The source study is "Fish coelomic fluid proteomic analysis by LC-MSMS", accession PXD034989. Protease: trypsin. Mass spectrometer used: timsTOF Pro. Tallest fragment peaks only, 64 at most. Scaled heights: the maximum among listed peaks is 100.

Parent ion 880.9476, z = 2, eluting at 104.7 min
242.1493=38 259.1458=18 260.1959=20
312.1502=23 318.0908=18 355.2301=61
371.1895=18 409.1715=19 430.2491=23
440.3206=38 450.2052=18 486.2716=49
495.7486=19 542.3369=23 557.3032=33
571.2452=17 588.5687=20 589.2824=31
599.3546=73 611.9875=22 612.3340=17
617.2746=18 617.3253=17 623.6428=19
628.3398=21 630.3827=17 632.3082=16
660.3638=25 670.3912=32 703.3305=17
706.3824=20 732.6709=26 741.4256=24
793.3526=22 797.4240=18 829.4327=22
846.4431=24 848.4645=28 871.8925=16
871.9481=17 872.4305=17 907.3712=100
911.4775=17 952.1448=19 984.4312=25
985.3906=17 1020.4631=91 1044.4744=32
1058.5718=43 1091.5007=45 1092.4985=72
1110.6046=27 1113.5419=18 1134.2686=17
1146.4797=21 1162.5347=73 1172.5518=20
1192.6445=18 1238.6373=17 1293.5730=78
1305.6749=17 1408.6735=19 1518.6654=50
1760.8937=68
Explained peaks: [(242.15, "b2"), (355.23, "b3"), (371.19, "internal AALD"), (486.27, "internal QIIM"), (599.35, "b5"), (670.39, "b6"), (741.43, "b7"), (871.95, "p-H2O++"), (872.43, "p-NH3++"), (907.37, "y7"), (1020.46, "y8"), (1091.50, "y9"), (1162.53, "y10"), (1293.57, "y11")]
First choice: LQIIMAALDENDTWK (very high, 99%)
Molecular formula: C78H125N19O25S
Theoretical neutral mass: 1759.8815 Da
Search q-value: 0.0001